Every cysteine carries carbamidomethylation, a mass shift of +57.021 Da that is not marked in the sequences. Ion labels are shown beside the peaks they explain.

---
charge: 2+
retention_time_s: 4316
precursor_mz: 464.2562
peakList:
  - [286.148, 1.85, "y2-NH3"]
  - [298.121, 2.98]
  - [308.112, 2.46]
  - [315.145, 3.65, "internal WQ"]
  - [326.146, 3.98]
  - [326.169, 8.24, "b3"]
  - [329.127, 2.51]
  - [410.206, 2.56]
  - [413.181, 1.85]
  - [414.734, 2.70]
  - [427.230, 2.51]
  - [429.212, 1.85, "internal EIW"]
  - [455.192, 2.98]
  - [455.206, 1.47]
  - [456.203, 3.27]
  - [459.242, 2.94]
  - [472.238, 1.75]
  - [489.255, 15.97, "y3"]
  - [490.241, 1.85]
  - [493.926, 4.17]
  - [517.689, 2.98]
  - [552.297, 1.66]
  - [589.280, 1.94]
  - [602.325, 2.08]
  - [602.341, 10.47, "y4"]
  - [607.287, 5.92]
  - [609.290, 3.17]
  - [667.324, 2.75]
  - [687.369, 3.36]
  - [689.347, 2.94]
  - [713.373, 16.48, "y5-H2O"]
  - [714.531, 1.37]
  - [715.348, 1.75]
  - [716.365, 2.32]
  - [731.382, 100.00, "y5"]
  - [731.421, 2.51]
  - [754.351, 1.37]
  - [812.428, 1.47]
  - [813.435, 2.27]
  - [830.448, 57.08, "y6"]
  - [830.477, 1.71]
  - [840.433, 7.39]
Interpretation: PVEIWQR (confidence 0.98)
PTMs: none
Molecular formula: C43H66N12O11
Theoretical neutral mass: 926.4974 Da
Precursor error: +0.5 ppm
Intensity explained: 71%
Cleavages seen: 4 of 6
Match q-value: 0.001
Specificity: one end was not made by the enzyme

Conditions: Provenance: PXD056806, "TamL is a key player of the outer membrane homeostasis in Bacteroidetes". Sample species: Flavobacterium johnsoniae. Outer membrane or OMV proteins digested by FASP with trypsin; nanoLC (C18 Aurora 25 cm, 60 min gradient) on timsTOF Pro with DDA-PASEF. Conditions of this sample: medium: CYE medium. Peptides were generated by digestion with trypsin. Acquisition instrument: timsTOF Pro.